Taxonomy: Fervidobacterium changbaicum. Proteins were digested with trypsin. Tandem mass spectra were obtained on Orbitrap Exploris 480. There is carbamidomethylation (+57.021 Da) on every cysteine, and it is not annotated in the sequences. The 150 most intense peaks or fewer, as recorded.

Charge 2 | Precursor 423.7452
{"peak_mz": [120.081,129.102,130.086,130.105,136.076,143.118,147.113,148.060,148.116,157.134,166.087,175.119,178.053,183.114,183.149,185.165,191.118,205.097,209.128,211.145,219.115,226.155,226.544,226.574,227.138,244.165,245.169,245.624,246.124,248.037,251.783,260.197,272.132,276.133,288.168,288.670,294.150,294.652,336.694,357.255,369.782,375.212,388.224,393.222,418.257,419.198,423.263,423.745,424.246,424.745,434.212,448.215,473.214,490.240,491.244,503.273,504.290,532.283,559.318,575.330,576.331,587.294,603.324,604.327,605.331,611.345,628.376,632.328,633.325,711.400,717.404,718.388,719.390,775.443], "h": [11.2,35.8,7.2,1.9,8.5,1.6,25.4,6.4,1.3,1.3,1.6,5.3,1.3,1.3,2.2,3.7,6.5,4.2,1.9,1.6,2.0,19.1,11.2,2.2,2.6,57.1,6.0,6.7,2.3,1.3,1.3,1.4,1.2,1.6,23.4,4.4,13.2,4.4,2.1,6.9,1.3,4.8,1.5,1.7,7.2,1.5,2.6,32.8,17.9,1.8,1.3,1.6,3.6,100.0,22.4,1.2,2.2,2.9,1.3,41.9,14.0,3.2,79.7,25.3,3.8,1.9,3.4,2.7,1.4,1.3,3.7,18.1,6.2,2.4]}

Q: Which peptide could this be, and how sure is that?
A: AFRDIPK
Confidence: 99%

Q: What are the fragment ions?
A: F immonium (120.08), y1-H2O (129.10), y1-NH3 (130.09), y1-H2O isotope (130.11), y1 (147.11), y1 isotope (148.12), IP-CO internal (183.15), a2 (191.12), IP internal (211.15), b2 (219.12), y2-H2O (226.16), y2-NH3 (227.14), y2 (244.17), y2 isotope (245.17), b4²⁺ (245.62), b4²⁺ isotope (246.12), y3 (357.26), b3 (375.21), y6²⁺ (388.22), p²⁺ (423.75), p²⁺ isotope (424.25), p²⁺ 2nd isotope (424.75), b4-NH3 (473.21), b4 (490.24), b4 isotope (491.24), FRDI internal (532.28), a5 (575.33), a5 isotope (576.33), b5 (603.32), b5 isotope (604.33), b5 2nd isotope (605.33), y5-NH3 (611.35), y5 (628.38), y6 (775.44)

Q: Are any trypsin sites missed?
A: 1, on the C-terminal side of R3.